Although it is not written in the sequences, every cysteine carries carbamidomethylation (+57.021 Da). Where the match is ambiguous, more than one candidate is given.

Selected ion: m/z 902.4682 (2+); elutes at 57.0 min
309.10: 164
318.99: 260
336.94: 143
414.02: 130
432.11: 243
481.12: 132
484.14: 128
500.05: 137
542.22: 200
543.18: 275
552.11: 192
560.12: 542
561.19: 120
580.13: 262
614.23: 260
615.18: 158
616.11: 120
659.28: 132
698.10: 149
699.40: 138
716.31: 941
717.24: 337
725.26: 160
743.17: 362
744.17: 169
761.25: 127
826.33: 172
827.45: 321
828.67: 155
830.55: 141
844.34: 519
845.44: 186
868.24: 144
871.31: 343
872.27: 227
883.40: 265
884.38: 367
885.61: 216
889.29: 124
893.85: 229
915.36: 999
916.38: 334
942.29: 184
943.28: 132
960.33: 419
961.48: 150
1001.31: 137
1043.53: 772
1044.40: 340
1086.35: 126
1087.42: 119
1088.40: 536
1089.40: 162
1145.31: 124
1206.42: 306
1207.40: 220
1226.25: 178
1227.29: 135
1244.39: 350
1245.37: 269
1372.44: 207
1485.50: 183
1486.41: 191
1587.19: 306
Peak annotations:
y3 +TAK: 318.99
y4 +L: 432.11
y5 +Q: 560.12
y6 +V: 659.28
y7 +G: 716.31
y8 +Q: 844.34
y9 +A: 915.36
y10 +K: 1043.53
y11 +Y: 1206.42
y16(2+): 830.55
b8: 761.25
b9 +K: 889.29
b10 +A: 960.33
b11 +Q: 1088.40
b12 +G: 1145.31
b13 +V: 1244.39
b14 +Q: 1372.44
b15 +L: 1485.50
y5-H2O: 542.22
y5-NH3: 543.18
y8-H2O: 826.33
b7-H2O: 580.13
b9-H2O: 871.31
b10-H2O: 942.29
b8-H2O or b15(2+): 743.17
y5 iso1: 561.19
y7 iso1: 717.24
y8 iso1: 845.44
y9 iso1: 916.38
b10 iso1: 961.48
y10 iso1: 1044.40
b11 iso1: 1089.40
y11 iso1: 1207.40
b13 iso1: 1245.37
b15 iso1: 1486.41
Candidates, best first:
#1 GSVEN[Ammonia-loss]GAYKAQGVQLTAK [65%]

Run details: The sample was obtained from Escherichia coli. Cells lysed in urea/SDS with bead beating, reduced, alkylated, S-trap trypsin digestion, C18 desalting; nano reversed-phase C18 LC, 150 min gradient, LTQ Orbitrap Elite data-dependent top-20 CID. Proteins were cut into peptides with trypsin. Spectra were recorded on LTQ Orbitrap Elite using CID fragmentation. Fragments were measured at unit resolution, so match them within 0.5 m/z.